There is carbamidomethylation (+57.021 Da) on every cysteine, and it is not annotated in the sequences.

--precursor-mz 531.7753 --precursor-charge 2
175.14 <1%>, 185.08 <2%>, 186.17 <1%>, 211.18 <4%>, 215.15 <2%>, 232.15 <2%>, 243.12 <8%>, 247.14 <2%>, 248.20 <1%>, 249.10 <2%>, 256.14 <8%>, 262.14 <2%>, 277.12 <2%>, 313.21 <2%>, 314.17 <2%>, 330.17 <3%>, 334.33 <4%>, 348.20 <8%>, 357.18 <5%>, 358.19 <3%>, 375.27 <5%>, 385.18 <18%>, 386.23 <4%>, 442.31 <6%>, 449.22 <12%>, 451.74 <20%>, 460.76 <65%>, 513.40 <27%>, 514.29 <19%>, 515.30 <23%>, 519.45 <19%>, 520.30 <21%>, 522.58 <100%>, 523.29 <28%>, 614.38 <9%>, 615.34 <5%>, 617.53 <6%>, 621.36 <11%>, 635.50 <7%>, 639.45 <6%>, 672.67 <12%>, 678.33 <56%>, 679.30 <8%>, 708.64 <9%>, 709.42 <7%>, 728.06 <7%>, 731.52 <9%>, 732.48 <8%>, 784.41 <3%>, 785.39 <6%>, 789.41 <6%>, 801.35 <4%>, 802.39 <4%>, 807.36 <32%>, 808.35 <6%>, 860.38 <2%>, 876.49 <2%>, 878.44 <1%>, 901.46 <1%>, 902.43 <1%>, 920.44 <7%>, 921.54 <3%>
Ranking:
* AALEGTATYR(+10.01) (near certain, 99%)
Modifications: a heavy SILAC label on R10; Monoisotopic mass: 1061.5381 Da; Mass error: -1.9 ppm; Taxon: Homo sapiens; Residues whose order the peaks leave open: none
Assignments: 185.08 -> y1 | 256.14 -> b3 | 330.17 -> y2-H2O | 348.20 -> y2 | 357.18 -> a4 | 385.18 -> b4 | 386.23 -> b4 isotope | 442.31 -> b5 | 449.22 -> y3 | 451.74 -> y8-H2O²⁺ | 460.76 -> y8²⁺ | 515.30 -> a6 | 520.30 -> y4 | 522.58 -> prec-H2O²⁺ | 614.38 -> b7 | 615.34 -> b7 isotope | 621.36 -> y5 | 678.33 -> y6 | 679.30 -> y6 isotope | 789.41 -> y7-H2O | 807.36 -> y7 | 808.35 -> y7 isotope | 860.38 -> b9-H2O | 878.44 -> b9 | 920.44 -> y8 | 921.54 -> y8 isotope

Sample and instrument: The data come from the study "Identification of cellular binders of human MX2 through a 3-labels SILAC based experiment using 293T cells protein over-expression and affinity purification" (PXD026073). The sample was obtained from Homo sapiens. Experimental condition: strain: 293T; material: cell lysate; extract: streptavidin affinity purification. Peptides were generated by digestion with trypsin. The measurements were made on LTQ Orbitrap Velos. Fragment tolerance: 0.5 m/z.